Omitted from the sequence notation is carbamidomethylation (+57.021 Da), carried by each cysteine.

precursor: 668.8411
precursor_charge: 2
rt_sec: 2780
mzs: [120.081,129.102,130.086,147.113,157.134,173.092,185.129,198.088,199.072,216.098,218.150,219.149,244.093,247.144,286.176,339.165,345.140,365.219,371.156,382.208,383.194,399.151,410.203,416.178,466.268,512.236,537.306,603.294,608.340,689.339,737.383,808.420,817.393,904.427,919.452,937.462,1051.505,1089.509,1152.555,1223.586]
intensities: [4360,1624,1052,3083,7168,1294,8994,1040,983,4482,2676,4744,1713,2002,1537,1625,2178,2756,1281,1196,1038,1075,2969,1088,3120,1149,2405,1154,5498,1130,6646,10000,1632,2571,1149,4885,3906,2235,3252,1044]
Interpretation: LATNEAEAATFAK [0.99]
Precursor error: +0.5 ppm
From protein: Acetyl-CoA synthetase (GL50803_0013608, A0A644F3U0)
Taxon: Giardia intestinalis
Observed mass: 1335.668 Da
Peak assignments: Imm-F at 120.081, y1-H2O at 129.102, y1-NH3 at 130.086, y1 at 147.113, a2 at 157.134, internal AT at 173.092, b2 at 185.129, internal TN-H2O at 198.088, internal TN at 216.098, y2 at 218.150, internal NE at 244.093, b3 at 286.176, internal TNE at 345.140, y3 at 365.219, b4-H2O at 382.208, b4-NH3 at 383.194, internal ATNE at 416.178, y4 at 466.268, b5-NH3 at 512.236, y5 at 537.306, y12-H2O^2 at 603.294, y6 at 608.340, y7 at 737.383, y8 at 808.420, y9-H2O at 919.452, y9 at 937.462, y10 at 1051.505, y11 at 1152.555, y12 at 1223.586

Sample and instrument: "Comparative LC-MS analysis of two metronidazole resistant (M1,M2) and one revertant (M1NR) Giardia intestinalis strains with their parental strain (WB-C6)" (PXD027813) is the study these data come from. The origin of the sample is Giardia lamblia ATCC 50803. Sample conditions: material: trophozoite cells; medium: TYI-S-33; strain: WB-C6; genotype: parental, metronidazole sensitive. The enzyme used for digestion was trypsin. Instrument = Q Exactive Plus; fragmentation = HCD.